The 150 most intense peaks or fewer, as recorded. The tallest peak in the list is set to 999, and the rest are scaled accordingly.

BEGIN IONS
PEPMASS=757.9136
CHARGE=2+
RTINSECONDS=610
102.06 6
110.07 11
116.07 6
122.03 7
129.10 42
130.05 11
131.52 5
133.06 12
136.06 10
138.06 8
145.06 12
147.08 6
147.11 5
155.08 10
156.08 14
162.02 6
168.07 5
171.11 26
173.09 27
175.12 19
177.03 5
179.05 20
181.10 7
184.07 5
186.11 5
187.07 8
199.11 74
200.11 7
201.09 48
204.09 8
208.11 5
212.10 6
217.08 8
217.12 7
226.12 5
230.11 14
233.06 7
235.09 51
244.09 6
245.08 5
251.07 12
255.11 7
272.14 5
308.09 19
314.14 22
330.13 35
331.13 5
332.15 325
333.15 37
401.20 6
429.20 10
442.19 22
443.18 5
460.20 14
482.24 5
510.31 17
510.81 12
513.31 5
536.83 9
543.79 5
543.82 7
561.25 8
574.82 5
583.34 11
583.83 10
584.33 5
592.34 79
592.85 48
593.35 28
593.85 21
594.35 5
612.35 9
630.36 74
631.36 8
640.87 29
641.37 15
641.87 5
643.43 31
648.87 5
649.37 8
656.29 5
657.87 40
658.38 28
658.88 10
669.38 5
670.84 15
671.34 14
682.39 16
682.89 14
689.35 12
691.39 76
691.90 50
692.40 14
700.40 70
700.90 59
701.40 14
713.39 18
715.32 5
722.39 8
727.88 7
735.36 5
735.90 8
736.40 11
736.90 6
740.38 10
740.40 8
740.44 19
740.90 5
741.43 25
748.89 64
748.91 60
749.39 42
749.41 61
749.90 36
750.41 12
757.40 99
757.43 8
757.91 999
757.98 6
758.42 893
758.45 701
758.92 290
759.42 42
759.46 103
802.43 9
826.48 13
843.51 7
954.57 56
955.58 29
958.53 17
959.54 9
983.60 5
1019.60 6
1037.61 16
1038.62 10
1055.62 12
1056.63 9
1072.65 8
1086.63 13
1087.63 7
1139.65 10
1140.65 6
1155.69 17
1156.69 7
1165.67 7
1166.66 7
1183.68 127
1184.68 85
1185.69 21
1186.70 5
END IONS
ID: AEEVKRLKTQPTD
Estimated probability: 0.99
Close rivals: none in contention
Explained intensity: 69% | Cleavages seen: 12 of 12 | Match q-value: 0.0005 | Protein match: Acyl-CoA-binding protein (Dbi, P31786) | Species: Mus musculus
Annotated peaks:
ion	m/z
E immonium	102.06
internal PT-CO	171.11
a2	173.09
internal PT-H2O	181.10
internal PT	199.11
internal PT+i	200.11
b2	201.09
internal TQ-H2O	212.10
y2-H2O	217.08
internal QP	226.12
internal TQ	230.11
y2	235.09
y3-H2O	314.14
b3	330.13
b3+i	331.13
y3	332.15
y3+i	333.15
a4	401.20
b4	429.20
y4-H2O	442.19
y4-NH3	443.18
y4	460.20
internal EVKR	513.31
y9^2	543.82
y5	561.25
b10-H2O^2	583.34
b10-NH3^2	583.83
b10-NH3^2+i	584.33
b10^2	592.34
b10^2+i	592.85
b10^2+2i	593.35
b10^2+3i	593.85
b11^2	640.87
b11^2+i	641.37
b11^2+2i	641.87
y11-H2O^2	648.87
y11-H2O^2+i	649.37
y11^2	657.87
y11^2+i	658.38
y11^2+2i	658.88
b12-H2O^2	682.39
b12-H2O^2+i	682.89
y6	689.35
b12^2	691.39
b12^2+i	691.90
b12^2+2i	692.40
b6	713.39
y12^2	722.39
precursor-H2O^2	748.91
precursor-H2O^2+i	749.41
precursor-H2O^2+2i	749.90
precursor-H2O^2+3i	750.41
precursor^2	757.91
precursor^2+i	758.42
precursor^2+2i	758.92
precursor^2+3i	759.42
y7	802.43
b7	826.48
b8	954.57
b8+i	955.58
y8	958.53
y8+i	959.54
b9-H2O	1037.61
b9-H2O+i	1038.62
b9	1055.62
b9+i	1056.63
y9	1086.63
y9+i	1087.63
a10	1155.69
a10+i	1156.69
b10-H2O	1165.67
b10-NH3	1166.66
b10	1183.68
b10+i	1184.68
b10+2i	1185.69
b10+3i	1186.70

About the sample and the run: Taxonomy: Mus musculus. Digestion: none; peptides measured without protease treatment. Fragmentation: HCD.